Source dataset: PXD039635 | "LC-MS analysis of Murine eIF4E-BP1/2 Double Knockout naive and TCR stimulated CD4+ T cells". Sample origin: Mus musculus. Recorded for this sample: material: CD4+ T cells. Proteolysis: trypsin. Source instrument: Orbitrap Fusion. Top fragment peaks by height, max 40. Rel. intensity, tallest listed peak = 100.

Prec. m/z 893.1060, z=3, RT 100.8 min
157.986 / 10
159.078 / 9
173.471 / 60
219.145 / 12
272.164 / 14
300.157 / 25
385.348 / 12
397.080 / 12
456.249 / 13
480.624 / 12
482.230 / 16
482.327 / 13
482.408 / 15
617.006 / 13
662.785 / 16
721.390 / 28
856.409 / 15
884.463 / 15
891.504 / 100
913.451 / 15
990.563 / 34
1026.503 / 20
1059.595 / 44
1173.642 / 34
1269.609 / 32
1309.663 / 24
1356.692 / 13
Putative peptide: AVENPTATEIQDVC[Carboxymethyl]SAVGLNAFLEK
How sure: highly likely, 90%
Other contenders: -
Formula: C115H185N29O42S
Precursor mass error: +0.3 ppm
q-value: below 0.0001
Precursor neutral mass: 2676.296 Da
Assigned peaks: int(SA) = 159.078; a3 = 272.164; b3 = 300.157; int(IQDV) = 456.249; y6 = 721.390; y8 = 891.504; y9 = 990.563; b10 = 1026.503; b12 = 1269.609; y12 = 1309.663